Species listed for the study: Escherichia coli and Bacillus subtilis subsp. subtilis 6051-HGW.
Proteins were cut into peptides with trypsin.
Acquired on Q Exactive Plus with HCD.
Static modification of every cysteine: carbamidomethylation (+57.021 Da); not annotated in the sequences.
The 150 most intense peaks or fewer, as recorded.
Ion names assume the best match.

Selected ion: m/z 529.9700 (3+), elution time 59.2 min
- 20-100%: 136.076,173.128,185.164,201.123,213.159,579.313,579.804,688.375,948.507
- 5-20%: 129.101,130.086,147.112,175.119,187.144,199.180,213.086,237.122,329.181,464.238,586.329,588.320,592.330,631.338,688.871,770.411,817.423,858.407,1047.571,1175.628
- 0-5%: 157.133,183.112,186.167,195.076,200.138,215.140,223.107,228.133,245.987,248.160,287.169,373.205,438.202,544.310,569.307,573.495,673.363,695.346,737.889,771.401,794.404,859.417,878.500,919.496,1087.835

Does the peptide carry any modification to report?
None.

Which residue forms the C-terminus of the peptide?
The residue is lysine (K).

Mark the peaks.
147.112: y1 +K | 248.160: y2 +T | 464.238: y4 +DT | 592.330: y5 +K | 948.507: y8 +NEL | 1047.571: y9 +V | 1175.628: y10 +Q | 588.320: y10++ | 688.375: y12++ +TV | 213.159: b2 +LV | 129.101: y1-H2O | 130.086: y1-NH3 | 817.423: y7-NH3 | 579.313: y10-H2O++ | 579.804: y10-NH3++ | 185.164: a2 | 173.128: VT-CO internal | 183.112: VT-H2O internal | 200.138: VQ-CO internal | 201.123: VT internal | 228.133: VQ internal | 329.181: TVQ internal | 186.167: a2 M+1 | 688.871: y12++ M+1

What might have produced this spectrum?
LVTVQVNELKDTTK
Estimated confidence: firm

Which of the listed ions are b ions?
b2.

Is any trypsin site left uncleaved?
1; cleavage was missed after K10.

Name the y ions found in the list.
y1, y2, y4, y5, y8, y9, y10 and y12.

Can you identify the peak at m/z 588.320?
The peak at m/z 588.320 is y10++: the last 10 residues (QVNELKDTTK), charge 2+.